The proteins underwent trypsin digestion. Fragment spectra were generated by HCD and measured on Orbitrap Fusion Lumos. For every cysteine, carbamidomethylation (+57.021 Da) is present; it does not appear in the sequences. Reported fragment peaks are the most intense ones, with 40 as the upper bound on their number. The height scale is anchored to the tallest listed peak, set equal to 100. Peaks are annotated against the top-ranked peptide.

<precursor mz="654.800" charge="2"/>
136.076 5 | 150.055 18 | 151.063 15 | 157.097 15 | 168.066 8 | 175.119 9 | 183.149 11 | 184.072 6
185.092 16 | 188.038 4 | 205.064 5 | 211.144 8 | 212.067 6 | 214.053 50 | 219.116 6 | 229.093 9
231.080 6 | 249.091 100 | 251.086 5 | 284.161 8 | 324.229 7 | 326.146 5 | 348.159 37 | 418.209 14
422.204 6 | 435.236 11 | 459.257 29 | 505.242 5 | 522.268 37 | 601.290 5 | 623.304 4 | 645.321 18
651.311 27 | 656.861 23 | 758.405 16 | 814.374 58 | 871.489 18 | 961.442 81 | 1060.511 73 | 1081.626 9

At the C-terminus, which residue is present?
Arginine, R.

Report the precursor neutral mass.
A neutral mass of 1307.585 Da follows from (m/z − 1.00728) × 2.

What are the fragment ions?
y1 +R (175.119), y3 +PY (435.236), y4 +S (522.268), y5 +E (651.311), y6 +Y (814.374), y7 +F (961.442), y8 +V (1060.511), b2 +TM(ox) (249.091), b3 +V (348.159), y3-NH3 (418.209), y4-NH3 (505.242), b2-CH4SO (185.092), b2-H2O (231.080), b3-CH4SO (284.161), imm(Y) (136.076)

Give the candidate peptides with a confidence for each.
TM(ox)VFYESPYR
Conf.: secure
Next best: none

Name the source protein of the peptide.
Ribosomal RNA small subunit methyltransferase I (rsmI, A0AAD1BHR2), residues 156 to 165.